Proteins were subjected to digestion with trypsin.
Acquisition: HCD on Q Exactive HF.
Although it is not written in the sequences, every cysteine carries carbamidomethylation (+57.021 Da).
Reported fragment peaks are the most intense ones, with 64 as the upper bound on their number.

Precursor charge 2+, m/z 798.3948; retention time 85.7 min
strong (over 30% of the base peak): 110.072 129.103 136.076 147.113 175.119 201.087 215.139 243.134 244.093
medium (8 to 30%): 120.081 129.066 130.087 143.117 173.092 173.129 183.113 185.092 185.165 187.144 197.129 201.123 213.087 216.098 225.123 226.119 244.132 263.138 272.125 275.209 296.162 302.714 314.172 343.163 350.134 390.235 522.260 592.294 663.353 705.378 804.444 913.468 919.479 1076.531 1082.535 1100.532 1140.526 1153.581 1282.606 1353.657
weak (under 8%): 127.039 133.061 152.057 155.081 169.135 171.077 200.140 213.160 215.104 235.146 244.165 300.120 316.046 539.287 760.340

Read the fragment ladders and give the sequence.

With m/z 798.3948 and charge 2+, the precursor has a neutral mass of 1594.775 Da.

We read the y series from the C-terminus, starting from water plus a proton (19.018):
y1 147.113: +128.095 = K
y2 275.209: +128.096 = K
y3 390.235: +115.026 = D
y5 592.294: +202.059 = a gap that may be A + M, or D + S (this step gives no order)
y6 705.378: +113.084 = L/I
y7 804.444: +99.066 = V
y8 919.479: +115.035 = D
y9 1082.535: +163.056 = Y
y10 1153.581: +71.046 = A
y11 1282.606: +129.025 = E
y12 1353.657: +71.051 = A
What remains between the final y ion and the whole peptide (MH+)? 242.13 = a gap that may be E + L/I, or K + N (this step gives no order)

With a proton (1.007) as the starting point, the b ladder from the N-terminus reads:
b2 243.134: +242.127 = a gap that may be E + L/I, or K + N (this step gives no order)
b3 314.172: +71.038 = A

Reading, N- to C-terminus: (242.127 Da)AEAYDVL(202.059 Da)DKK (unresolved stretches are given as masses). Read L as L or I.

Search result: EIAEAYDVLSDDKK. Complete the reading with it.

Gap 242.127 -> EI (242.127)
Gap 202.059 -> SD (202.059)
Total: 1594.773 Da calculated, 1594.775 Da from the precursor.

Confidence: 99%
Peak labels: 215.14 is a2; 201.09 is internal AE; 129.10 is y1-H2O; 136.08 is Imm-Y; 147.11 is y1; 243.13 is b2; 1082.54 is y9; 1353.66 is y12; 1153.58 is y10; 272.13 is internal AEA; 275.21 is y2; 919.48 is y8; 130.09 is y1-NH3; 592.29 is y5; 201.12 is internal LS; 705.38 is y6; 296.16 is b3-H2O; 804.44 is y7; 225.12 is b2-H2O; 173.09 is internal AE-CO; 173.13 is internal LS-CO; 314.17 is b3; 390.24 is y3; 1282.61 is y11; 350.13 is internal AYD; 183.11 is internal LS-H2O; 185.17 is internal VL-CO; 244.13 is internal DK; 213.16 is internal VL; 215.10 is internal DV